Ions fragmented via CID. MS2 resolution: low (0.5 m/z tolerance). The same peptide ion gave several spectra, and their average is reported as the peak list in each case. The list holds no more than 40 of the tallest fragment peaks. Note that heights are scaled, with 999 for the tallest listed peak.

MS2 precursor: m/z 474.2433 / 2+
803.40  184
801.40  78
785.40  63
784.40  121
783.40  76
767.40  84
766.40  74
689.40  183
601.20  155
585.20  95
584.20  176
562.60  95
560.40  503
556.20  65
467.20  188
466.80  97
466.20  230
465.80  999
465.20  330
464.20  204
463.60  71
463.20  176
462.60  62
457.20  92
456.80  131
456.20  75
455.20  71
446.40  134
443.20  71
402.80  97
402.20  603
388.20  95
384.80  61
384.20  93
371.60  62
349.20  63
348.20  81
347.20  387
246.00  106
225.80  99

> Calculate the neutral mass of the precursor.
946.472 Da, calculated as (m/z − 1.00728) × 2.

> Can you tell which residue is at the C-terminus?
Residue: lysine (K).

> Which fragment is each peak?
- y2 +VK, 246.00
- y3 +T, 347.20
- y4 +V, 446.40
- y5 +N, 560.40
- y6 +E, 689.40
- y7 +N, 803.40
- y7++, 402.20
- b4, 388.20
- b6 +NV, 601.20
- b8 +TV, 801.40
- b6-NH3, 584.20
- b8-H2O, 783.40
- b8-NH3, 784.40
- precursor-H2O++, 465.20

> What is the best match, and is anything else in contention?
1) SGNENVTVK, probability 0.99

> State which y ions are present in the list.
y2, y3, y4, y5, y6 and y7.

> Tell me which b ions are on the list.
b4, b6 and b8.

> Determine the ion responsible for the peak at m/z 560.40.
The peak at m/z 560.40 is y5: the last 5 residues (NVTVK), charge 1+.